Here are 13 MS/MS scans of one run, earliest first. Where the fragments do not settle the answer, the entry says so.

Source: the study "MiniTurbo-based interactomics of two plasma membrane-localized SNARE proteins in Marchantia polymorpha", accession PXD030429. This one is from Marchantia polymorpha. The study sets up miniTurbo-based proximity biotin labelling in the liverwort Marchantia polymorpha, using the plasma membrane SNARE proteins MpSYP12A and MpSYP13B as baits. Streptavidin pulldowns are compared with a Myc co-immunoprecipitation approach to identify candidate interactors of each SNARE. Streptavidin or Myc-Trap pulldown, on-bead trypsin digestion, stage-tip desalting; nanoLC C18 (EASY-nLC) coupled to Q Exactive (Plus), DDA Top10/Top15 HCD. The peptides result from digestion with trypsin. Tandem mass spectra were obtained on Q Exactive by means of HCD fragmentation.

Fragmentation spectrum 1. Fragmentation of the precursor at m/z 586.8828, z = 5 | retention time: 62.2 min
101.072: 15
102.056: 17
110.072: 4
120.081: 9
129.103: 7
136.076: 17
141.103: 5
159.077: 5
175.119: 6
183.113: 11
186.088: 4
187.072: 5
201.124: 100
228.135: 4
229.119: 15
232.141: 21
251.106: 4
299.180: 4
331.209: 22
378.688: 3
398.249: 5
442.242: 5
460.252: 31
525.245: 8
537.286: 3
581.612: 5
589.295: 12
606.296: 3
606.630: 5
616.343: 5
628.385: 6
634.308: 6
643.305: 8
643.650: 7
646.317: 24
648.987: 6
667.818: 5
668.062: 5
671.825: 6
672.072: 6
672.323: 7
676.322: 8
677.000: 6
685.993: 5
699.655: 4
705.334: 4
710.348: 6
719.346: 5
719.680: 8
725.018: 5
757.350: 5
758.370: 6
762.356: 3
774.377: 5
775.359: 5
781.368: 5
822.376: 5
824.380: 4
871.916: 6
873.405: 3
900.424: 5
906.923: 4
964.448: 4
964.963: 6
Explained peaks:
- 101.07: immonium Q
- 102.06: immonium E
- 110.07: immonium H
- 120.08: immonium F
- 136.08: immonium Y
- 159.08: GE-CO internal
- 175.12: y1
- 186.09: GQ internal
- 187.07: GE internal
- 201.12: a2
- 229.12: b2
- 232.14: y2
- 331.21: y3
- 378.69: y7-H2O 2+
- 442.24: y4-H2O
- 460.25: y4
- 581.61: b14 3+
- 589.30: y5
- 646.32: y6
- 719.35: b18 3+
- 719.68: b18 3+ 13C
- 757.35: y7-NH3
- 774.38: y7
- 871.92: b14 2+
Suggested sequence: DLDERPDFLYGQRHEVGQQGEEVGR picked at isotope +1 (high)
Formula: C124H189N39O44 | Monoisotopic mass: 2928.3751 Da | Intensity explained: 62%

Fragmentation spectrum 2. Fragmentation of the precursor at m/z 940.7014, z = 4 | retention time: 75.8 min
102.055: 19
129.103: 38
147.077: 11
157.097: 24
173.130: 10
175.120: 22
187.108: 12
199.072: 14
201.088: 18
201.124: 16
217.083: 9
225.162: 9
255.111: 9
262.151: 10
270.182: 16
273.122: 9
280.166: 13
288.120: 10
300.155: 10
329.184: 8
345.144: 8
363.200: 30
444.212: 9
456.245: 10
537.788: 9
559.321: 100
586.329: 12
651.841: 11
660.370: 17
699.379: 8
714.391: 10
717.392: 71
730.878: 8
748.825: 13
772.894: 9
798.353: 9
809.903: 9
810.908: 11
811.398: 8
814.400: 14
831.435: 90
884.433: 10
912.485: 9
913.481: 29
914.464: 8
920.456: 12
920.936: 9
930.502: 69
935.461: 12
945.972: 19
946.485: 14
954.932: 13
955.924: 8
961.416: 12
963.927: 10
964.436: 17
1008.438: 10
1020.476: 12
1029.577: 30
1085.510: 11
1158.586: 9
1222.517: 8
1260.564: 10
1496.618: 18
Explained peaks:
- 102.06: immonium E
- 129.10: a2
- 157.10: b2
- 173.13: LS-CO internal
- 175.12: y1
- 199.07: TD-H2O internal
- 201.09: AE internal
- 201.12: LS internal
- 217.08: TD internal
- 255.11: ASN-H2O internal
- 262.15: y2
- 270.18: b3
- 273.12: ASN internal
- 280.17: y5 2+
- 288.12: EAS internal
- 300.16: EVA internal
- 329.18: LSQ internal
- 345.14: SQE internal
- 363.20: y3
- 444.21: SQEV internal
- 559.32: y5
- 660.37: y6
- 699.38: y7-H2O
- 717.39: y7
- 814.40: y8-NH3
- 831.44: y8
- 912.49: y9-H2O
- 913.48: y9-NH3
- 930.50: y9
- 954.93: b19-H2O 2+
- 1020.48: b20 2+
- 1029.58: y10
Suggested sequence: GVLSQEVAEASNHETTDSALEGSSEAEVVNGTPVTSR picked at isotope +2 (high)
Formula: C153H249N45O65 | Monoisotopic mass: 3756.7562 Da | Intensity explained: 69%

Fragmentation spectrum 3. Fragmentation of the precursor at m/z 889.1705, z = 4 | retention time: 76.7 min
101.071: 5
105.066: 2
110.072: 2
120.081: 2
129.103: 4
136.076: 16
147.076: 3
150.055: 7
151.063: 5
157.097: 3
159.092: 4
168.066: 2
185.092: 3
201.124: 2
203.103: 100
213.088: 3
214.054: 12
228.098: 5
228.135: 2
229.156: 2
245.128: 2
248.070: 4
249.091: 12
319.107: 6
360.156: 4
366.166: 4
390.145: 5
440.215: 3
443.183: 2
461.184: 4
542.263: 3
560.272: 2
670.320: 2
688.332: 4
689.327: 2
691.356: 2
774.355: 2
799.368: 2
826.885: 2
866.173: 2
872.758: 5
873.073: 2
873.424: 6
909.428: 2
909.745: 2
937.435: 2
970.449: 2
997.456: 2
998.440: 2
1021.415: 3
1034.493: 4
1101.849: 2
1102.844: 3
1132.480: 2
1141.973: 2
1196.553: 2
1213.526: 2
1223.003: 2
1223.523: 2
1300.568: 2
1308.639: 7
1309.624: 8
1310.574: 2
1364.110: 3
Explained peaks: none
Suggested sequence: unassigned

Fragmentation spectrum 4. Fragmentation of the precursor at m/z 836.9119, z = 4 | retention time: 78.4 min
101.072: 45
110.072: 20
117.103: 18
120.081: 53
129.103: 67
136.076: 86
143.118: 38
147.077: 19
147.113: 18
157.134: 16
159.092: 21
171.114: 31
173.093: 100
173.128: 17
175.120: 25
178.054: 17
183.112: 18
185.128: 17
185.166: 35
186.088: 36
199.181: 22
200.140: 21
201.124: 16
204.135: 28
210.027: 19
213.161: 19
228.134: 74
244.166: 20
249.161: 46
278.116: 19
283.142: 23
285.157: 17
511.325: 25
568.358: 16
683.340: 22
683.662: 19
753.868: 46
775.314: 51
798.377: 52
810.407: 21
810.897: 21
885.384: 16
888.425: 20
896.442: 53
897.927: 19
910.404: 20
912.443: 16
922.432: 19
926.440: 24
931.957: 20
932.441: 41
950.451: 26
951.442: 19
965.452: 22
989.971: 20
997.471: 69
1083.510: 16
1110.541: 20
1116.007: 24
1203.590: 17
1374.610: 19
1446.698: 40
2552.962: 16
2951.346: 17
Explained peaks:
- 101.07: immonium Q
- 120.08: immonium F
- 129.10: y1-H2O
- 136.08: immonium Y
- 147.11: y1
- 204.14: y2
- 249.16: b4 2+
- 568.36: b5
- 683.34: b19 3+
- 753.87: b13 2+
- 798.38: y7
- 810.41: b14 2+
- 896.44: b16 2+
- 926.44: y8
- 931.96: b17 2+
- 997.47: y9
- 1110.54: y10
Suggested sequence: RVQLADKYM(+15.99)NEAALGDANADAIAQGNFFEGK picked at isotope +1 (high)
Formula: C144H223N41O49S | Monoisotopic mass: 3342.5939 Da | Intensity explained: 37% | Protein's organism: Marchantia polymorpha

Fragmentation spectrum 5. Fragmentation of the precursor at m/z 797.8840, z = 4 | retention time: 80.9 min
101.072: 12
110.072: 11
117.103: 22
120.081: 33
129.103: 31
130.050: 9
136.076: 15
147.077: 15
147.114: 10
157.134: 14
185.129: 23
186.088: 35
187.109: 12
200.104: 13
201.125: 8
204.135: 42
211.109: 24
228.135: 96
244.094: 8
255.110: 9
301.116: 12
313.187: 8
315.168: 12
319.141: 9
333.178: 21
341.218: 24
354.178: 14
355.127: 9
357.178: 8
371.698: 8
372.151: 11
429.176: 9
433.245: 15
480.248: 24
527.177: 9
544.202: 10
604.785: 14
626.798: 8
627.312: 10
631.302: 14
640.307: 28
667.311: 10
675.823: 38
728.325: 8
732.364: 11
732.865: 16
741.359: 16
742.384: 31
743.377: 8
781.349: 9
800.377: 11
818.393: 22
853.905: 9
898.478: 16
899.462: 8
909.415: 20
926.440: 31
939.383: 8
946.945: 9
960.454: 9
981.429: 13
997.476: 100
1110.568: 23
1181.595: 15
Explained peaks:
- 101.07: immonium Q
- 120.08: immonium F
- 129.10: y1-H2O
- 136.08: immonium Y
- 147.11: y1
- 157.13: LA-CO internal
- 185.13: LA internal
- 186.09: AN internal
- 187.11: y2-NH3
- 200.10: AQ internal
- 204.14: y2
- 211.11: b2-NH3
- 228.14: b2
- 244.09: NE internal
- 301.12: DAN internal
- 313.19: QLA internal
- 315.17: y3-H2O
- 319.14: GNF internal
- 333.18: y3
- 341.22: b3
- 357.18: ALGD internal
- 372.15: DANA internal
- 480.25: y4
- 604.79: b10 2+
- 627.31: y5
- 631.30: b11-H2O 2+
- 640.31: b11 2+
- 667.31: b12-NH3 2+
- 675.82: b12 2+
- 732.36: b13 2+
- 732.87: b13 2+ 13C
- 741.36: y6
- 781.35: y7-NH3
- 818.39: b15 2+
- 853.91: b16 2+
- 909.42: y8-NH3
- 926.44: y8
- 997.48: y9
- 1110.57: y10
- 1181.60: y11
Suggested sequence: VQLADKYM(+15.99)NEAALGDANADAIAQGNFFEGK picked at isotope +1 (high)
Formula: C138H211N37O48S | Monoisotopic mass: 3186.4928 Da | Intensity explained: 76% | Protein's organism: Marchantia polymorpha

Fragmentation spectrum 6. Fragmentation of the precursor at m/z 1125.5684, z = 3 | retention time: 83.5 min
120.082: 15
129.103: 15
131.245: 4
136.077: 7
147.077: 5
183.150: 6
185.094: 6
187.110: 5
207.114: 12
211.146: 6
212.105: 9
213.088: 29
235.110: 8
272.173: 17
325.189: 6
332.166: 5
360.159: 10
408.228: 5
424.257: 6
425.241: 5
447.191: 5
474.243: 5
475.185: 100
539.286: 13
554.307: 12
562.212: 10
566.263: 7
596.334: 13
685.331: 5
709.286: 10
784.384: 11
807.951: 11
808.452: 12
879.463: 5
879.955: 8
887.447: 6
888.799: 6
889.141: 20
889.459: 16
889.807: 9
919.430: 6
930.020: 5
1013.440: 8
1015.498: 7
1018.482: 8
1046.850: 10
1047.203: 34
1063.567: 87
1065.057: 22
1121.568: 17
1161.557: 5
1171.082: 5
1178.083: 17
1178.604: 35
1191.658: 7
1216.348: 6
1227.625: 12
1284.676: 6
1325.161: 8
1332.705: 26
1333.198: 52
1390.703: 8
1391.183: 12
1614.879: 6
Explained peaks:
- 120.08: immonium F
- 207.11: a2
- 235.11: b2
- 272.17: y2
- 325.19: LNP internal
- 332.17: b3
- 360.16: PDF internal
- 424.26: PLVN internal
- 425.24: DPLV internal
- 447.19: b4
- 475.19: PDFD internal
- 539.29: PLVND internal
- 554.31: y5
- 596.33: y11 2+
- 709.29: b6
- 808.45: y15 2+
- 919.43: b8
- 1018.48: b9
- 1063.57: y10
- 1121.57: y21 2+
- 1178.60: y22 2+
- 1191.66: y11
- 1284.68: y24 2+
- 1333.20: y25 2+
- 1390.70: y26 2+
Suggested sequence: FSPDFDPLVNDPNGNEPN(+0.98)IVKPANLNPANPR picked at isotope +1 (low); else FSPDFDPLVNDPN(+0.98)GNEPNIVKPANLNPANPR picked at isotope +1 (very low); else FSPDFDPLVNDPNGN(+0.98)EPNIVKPANLNPANPR picked at isotope +1 (very low)
Protein's organism: Marchantia polymorpha

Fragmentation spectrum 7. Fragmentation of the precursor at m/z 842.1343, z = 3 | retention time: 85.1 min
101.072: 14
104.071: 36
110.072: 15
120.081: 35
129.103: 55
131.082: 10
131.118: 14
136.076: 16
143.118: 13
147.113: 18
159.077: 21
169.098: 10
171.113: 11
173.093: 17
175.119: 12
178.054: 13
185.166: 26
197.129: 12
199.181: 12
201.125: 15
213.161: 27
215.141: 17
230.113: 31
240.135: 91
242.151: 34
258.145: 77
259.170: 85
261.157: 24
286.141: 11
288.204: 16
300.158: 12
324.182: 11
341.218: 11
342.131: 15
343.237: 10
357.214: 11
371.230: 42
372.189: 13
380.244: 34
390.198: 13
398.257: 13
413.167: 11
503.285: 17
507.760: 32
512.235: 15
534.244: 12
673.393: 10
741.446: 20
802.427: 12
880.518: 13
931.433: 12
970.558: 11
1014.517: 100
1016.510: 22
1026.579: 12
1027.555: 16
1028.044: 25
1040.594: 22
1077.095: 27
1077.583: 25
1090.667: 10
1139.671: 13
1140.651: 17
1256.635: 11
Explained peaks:
- 129.10: y1-H2O
- 131.08: y2 2+
- 147.11: y1
- 159.08: b2
- 240.14: b3-H2O
- 258.15: b3
- 261.16: y2
- 286.14: VDA internal
- 300.16: DAL internal
- 342.13: PDE internal
- 343.24: a4
- 371.23: b4
- 372.19: y3-H2O
- 390.20: y3
- 413.17: PDEA internal
- 503.29: y4
- 507.76: y9 2+
- 512.24: PDEAV internal
- 673.39: y6
- 802.43: y7
- 880.52: b9-NH3
- 1014.52: y9
- 1026.58: b10
- 1027.56: y18 2+
- 1077.10: y19 2+
- 1256.64: y11
Suggested sequence: GTVIVDALKEKLEIPDEAVIENK picked at isotope +1 (very high)
Formula: C112H191N27O38 | Monoisotopic mass: 2522.3843 Da | Intensity explained: 48% | Protein's organism: Marchantia polymorpha

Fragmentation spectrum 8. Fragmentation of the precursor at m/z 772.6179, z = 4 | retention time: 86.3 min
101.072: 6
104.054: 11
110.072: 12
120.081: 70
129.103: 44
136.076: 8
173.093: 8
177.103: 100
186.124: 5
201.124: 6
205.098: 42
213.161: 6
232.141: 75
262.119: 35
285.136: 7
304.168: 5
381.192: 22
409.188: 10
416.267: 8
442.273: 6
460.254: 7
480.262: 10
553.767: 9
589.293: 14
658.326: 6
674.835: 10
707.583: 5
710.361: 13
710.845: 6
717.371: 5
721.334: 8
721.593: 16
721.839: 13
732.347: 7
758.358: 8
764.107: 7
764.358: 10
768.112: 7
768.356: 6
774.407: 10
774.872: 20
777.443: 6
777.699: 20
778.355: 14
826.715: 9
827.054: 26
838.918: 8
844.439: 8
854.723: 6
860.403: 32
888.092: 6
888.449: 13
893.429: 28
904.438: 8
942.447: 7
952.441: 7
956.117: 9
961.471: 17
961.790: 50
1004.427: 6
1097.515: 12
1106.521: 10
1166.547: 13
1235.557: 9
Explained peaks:
- 104.05: immonium M
- 110.07: immonium H
- 120.08: immonium F
- 177.10: a2
- 186.12: GK internal
- 201.12: VT internal
- 205.10: b2
- 232.14: y2
- 262.12: b3
- 285.14: FH internal
- 304.17: GFV internal
- 381.19: a4
- 409.19: b4
- 460.25: y4
- 553.77: y10 2+
- 589.29: y5
- 674.84: y12 2+
- 710.36: y13 2+
- 768.11: precursor-NH3 4+
- 774.41: y7
- 774.87: y14 2+
- 777.70: y21 3+
- 826.72: y22 3+
- 827.05: y22 3+ 13C
- 838.92: y15 2+
- 860.40: y23 3+
- 888.45: y8
- 893.43: b8
- 904.44: y16 2+
- 942.45: y25 3+
- 952.44: b26 3+
- 961.47: y26 3+
- 1097.52: y20 2+
- 1106.52: y10
- 1235.56: y11
Suggested sequence: GFGFVTFHDEAAMKEAIESMNGKELDGR picked at isotope +1 (very high)
Formula: C134H204N36O44S2 | Monoisotopic mass: 3085.4274 Da | Intensity explained: 69%

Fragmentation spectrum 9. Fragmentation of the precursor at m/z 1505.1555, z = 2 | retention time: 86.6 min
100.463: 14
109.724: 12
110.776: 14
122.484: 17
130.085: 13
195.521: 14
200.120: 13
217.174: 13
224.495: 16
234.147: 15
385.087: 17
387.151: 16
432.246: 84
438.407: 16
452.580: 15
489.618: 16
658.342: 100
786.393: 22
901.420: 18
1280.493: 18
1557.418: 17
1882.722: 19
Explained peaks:
- 130.09: y1-NH3
- 234.15: y2
- 432.25: y4
- 658.34: y6
- 786.39: y8
- 901.42: y9
Suggested sequence: GVINLEEC(+57.02)VIEDASDSDMEDGAPEPTSK picked at isotope +2 (low); else GVIN(+0.98)LEEC(+57.02)VIEDASDSDMEDGAPEPTSK picked at isotope +1 (very low)
The 1 Da shift has two readings: isotope or deamidation.

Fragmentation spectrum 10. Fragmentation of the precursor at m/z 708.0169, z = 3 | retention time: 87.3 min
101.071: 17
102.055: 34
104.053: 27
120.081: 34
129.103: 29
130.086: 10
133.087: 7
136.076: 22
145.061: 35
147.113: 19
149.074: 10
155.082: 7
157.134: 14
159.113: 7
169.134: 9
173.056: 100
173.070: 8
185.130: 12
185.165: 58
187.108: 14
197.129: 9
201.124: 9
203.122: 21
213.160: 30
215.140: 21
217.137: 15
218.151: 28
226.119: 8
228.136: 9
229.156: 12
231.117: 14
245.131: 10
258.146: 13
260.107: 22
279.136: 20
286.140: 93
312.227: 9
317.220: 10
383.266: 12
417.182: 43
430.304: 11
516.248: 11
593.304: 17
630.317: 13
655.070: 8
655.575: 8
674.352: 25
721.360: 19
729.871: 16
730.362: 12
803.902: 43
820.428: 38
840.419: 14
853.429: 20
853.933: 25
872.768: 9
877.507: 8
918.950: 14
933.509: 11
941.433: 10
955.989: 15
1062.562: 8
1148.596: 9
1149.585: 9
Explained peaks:
- 101.07: immonium Q
- 102.06: immonium E
- 104.05: immonium M
- 129.10: y1-H2O
- 130.09: y1-NH3
- 145.06: a1
- 147.11: y1
- 159.11: y3 2+
- 173.06: b1
- 185.17: LV-CO internal
- 201.12: y2-NH3
- 203.12: MV-CO internal
- 213.16: LV internal
- 217.14: IM-CO internal
- 218.15: y2
- 231.12: MV internal
- 245.13: IM internal
- 258.15: a2
- 260.11: MQ internal
- 286.14: b2
- 317.22: y3
- 417.18: b3
- 430.30: y4
- 516.25: b4
- 630.32: y11-NH3 2+
- 674.35: y12 2+
- 729.87: y13-NH3 2+
- 803.90: y14 2+
- 853.43: y15 2+
- 853.93: y15 2+ 13C
- 918.95: y16 2+
- 1148.60: y10
Suggested sequence: (+43.01)-EIMVMQAQSC(+57.02)DLKDLVAK (high)
Formula: C88H152N24O30S3 | Monoisotopic mass: 2121.0268 Da | Error: +1.0 ppm | Intensity explained: 66%

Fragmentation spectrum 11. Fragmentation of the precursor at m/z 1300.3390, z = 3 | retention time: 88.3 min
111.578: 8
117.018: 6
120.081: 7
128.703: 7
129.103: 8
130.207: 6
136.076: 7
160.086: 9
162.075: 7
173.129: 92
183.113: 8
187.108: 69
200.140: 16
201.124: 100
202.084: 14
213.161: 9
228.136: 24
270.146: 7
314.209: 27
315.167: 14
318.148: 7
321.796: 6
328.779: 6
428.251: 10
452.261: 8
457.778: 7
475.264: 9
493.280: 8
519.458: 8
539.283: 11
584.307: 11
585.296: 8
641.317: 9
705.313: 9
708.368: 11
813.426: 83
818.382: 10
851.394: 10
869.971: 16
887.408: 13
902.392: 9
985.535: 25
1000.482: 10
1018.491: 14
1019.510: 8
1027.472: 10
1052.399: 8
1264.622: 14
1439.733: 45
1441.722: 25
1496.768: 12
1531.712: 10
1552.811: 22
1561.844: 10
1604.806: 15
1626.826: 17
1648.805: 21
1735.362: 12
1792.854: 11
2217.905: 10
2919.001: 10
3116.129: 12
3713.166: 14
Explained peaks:
- 129.10: y1-H2O
- 160.09: y3 2+
- 173.13: a2
- 183.11: b2-H2O
- 200.14: LN-CO internal
- 201.12: b2
- 202.08: NS internal
- 213.16: VL internal
- 228.14: LN internal
- 314.21: b3
- 315.17: LNS internal
- 428.25: b4
- 475.26: y4
- 493.28: y9 2+
- 584.31: b6-H2O
- 585.30: b6-NH3
- 641.32: PLSDVE internal
- 708.37: y13 2+
- 813.43: y15 2+
- 869.97: y16 2+
- 887.41: b9-H2O
- 985.54: y9
- 1000.48: b10-H2O
- 1018.49: b10
- 1439.73: y28 2+
Suggested sequence: TVLNSSSSELPAIASEQASGDILPLSDVEPTNVVRGDK picked at isotope +3 (high)
Formula: C165H275N45O63 | Monoisotopic mass: 3894.9698 Da | Intensity explained: 56%

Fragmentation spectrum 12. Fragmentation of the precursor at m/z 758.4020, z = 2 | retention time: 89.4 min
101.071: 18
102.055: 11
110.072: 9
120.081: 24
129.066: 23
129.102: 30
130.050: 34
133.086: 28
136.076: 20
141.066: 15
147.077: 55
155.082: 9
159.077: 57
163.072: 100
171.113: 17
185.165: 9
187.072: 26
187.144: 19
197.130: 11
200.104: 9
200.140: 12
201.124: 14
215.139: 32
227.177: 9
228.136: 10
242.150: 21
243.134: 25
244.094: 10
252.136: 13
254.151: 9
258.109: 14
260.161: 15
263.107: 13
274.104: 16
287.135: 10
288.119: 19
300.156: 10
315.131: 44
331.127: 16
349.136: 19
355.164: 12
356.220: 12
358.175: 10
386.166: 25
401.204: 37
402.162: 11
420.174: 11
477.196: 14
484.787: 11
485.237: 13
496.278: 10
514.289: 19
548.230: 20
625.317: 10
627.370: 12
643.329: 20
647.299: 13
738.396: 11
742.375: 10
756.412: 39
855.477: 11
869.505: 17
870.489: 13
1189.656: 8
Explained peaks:
- 102.06: immonium E
- 163.07: y2
- 187.14: a2
- 197.13: b2-H2O
- 200.10: AGA internal
- 215.14: b2
- 228.14: VAG internal
- 244.09: GAN(+0.98) internal
- 254.15: b3-H2O
- 258.11: AN(+0.98)A internal
- 274.10: N(+0.98)AS internal
- 288.12: TGE internal
- 300.16: GEI internal
- 315.13: AGAN(+0.98) internal
- 331.13: y4-H2O
- 349.14: y4
- 356.22: EIL internal
- 401.20: b4
- 402.16: y5-H2O
- 420.17: y5
- 477.20: y6
- 496.28: b5-H2O
- 514.29: b5
- 548.23: y7
- 627.37: b6
- 647.30: y8
- 738.40: b7-H2O
- 742.38: y9-H2O
- 756.41: b7
- 869.51: b8
Suggested sequence: ITGEILEIVAGAN(+0.98)ASG (very high)
Formula: C65H110N16O25 | Monoisotopic mass: 1514.7828 Da | Error: +4.4 ppm | Intensity explained: 48%

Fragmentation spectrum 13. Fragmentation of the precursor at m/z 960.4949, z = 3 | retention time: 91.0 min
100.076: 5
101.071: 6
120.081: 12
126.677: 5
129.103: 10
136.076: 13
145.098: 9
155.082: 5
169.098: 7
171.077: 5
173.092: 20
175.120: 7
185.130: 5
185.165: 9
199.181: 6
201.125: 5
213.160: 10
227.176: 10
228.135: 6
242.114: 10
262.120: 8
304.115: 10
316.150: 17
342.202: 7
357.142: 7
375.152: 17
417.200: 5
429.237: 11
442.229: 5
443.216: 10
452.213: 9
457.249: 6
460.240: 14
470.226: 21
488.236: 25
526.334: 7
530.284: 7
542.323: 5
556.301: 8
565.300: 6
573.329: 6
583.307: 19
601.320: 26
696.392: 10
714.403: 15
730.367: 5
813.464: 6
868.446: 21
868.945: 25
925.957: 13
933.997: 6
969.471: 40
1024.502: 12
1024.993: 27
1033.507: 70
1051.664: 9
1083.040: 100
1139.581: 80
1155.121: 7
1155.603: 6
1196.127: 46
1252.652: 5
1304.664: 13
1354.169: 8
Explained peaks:
- 101.07: immonium Q
- 136.08: immonium Y
- 145.10: a2
- 155.08: b2-H2O
- 169.10: PA internal
- 173.09: b2
- 175.12: y1
- 185.17: LV-CO internal
- 199.18: LL-CO internal
- 213.16: LV internal
- 227.18: LL internal
- 228.14: VQ internal
- 242.11: b3-H2O
- 304.12: TSD internal
- 316.15: SDL internal
- 342.20: DLL internal
- 357.14: b4-H2O
- 375.15: b4
- 417.20: TSDL internal
- 429.24: SDLL internal
- 457.25: y4
- 460.24: a5
- 470.23: b5-H2O
- 488.24: b5
- 573.33: a6
- 583.31: b6-H2O
- 601.32: b6
- 696.39: b7-H2O
- 714.40: b7
- 730.37: y13 2+
- 813.46: b8
- 868.45: y15 2+
- 868.95: y15 2+ 13C
- 925.96: y16 2+
- 969.47: y17 2+
- 1024.50: y18-H2O 2+
- 1024.99: y18-NH3 2+
- 1033.51: y18 2+
- 1083.04: y19 2+
- 1139.58: y20 2+
- 1196.13: y21 2+
- 1252.65: y22 2+
Suggested sequence: ATSDLLLVQSDLYTMEEGSVLRNPAR picked at isotope +1 (high)
Formula: C123H204N34O43S | Monoisotopic mass: 2877.4542 Da | Intensity explained: 83% | Protein's organism: Marchantia polymorpha